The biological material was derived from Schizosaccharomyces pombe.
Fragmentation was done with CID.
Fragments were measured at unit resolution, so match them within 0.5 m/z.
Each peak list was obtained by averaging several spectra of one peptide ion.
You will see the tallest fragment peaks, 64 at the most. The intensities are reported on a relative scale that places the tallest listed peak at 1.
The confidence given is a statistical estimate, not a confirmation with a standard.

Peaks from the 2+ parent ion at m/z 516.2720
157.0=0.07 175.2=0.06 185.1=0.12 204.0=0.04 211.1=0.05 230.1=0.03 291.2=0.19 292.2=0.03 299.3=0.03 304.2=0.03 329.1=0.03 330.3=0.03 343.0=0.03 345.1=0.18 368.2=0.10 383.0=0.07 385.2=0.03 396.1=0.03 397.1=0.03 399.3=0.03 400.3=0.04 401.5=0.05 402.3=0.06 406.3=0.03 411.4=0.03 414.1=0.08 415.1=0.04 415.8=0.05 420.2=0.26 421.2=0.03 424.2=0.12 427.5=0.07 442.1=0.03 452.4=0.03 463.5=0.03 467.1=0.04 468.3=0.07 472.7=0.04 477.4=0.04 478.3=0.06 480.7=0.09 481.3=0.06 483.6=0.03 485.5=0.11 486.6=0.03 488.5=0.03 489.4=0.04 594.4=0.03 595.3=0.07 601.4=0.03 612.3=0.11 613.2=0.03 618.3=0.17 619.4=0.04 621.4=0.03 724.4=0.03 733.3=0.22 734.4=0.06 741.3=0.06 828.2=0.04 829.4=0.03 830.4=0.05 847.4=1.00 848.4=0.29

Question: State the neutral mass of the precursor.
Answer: 1030.529 Da [(m/z − 1.00728) × 2].

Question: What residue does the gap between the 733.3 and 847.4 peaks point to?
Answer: The observed gap, 114.1, agrees with the residue mass of asparagine (N), 114.0.

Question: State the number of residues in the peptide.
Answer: Number of residues: 10.

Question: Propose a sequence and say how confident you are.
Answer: ALNDVVESGK, probability 0.99

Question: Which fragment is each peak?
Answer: 291.2 y3, 420.2 y4, 618.3 y6, 733.3 y7, 847.4 y8, 424.2 y8^2+, 480.7 y9^2+, 185.1 b2, 414.1 b4, 612.3 b6, 741.3 b7, 830.4 y8-NH3, 396.1 b4-H2O, 595.3 b6-NH3, 724.4 b7-NH3, 421.2 y4 iso1, 613.2 b6 iso1, 619.4 y6 iso1, 734.4 y7 iso1, 848.4 y8 iso1

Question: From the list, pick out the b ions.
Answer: b2, b4, b6 and b7.